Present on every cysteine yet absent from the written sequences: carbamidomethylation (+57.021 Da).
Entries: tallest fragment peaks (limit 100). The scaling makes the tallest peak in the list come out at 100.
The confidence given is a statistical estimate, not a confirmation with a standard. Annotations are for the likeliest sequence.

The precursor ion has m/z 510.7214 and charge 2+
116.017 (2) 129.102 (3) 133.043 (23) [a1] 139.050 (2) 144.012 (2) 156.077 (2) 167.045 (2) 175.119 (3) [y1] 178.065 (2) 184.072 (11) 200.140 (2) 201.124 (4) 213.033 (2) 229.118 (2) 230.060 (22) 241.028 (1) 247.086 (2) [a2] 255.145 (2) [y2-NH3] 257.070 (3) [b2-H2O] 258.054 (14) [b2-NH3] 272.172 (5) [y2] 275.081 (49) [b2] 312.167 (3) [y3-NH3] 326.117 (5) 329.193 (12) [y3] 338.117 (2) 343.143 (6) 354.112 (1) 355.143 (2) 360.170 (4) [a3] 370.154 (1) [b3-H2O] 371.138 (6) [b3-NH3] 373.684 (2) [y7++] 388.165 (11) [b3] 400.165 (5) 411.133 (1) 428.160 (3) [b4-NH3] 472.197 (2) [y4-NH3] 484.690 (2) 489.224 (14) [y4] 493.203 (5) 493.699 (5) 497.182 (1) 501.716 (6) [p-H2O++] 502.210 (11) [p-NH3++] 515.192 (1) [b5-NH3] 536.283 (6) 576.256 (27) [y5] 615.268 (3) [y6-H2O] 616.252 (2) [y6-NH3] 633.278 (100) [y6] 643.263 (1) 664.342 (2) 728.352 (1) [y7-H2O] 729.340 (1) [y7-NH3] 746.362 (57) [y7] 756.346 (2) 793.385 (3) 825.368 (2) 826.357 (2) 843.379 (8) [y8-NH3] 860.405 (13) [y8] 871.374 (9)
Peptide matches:
1) CNLGSCGPR (prob. 99%)
PTMs: only the fixed ones
Chemical formula: C38H65N15O14S2
Calculated monoisotopic mass: 1019.4277 Da
Precursor mass error: +0.6 ppm
Bond coverage: 8 of 8
Source protein: Keratin, type II cuticular Hb5 (KRT85, P78386)
Protein positions: 57-65
Taxon: Homo sapiens

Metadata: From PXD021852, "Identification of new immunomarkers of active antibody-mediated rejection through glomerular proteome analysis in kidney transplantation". The sample derives from Homo sapiens. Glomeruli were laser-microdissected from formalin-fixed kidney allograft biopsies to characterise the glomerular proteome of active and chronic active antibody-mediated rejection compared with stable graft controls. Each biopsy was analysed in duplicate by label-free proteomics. Digest: trypsin. Measurements were performed with Orbitrap Fusion Lumos as the instrument.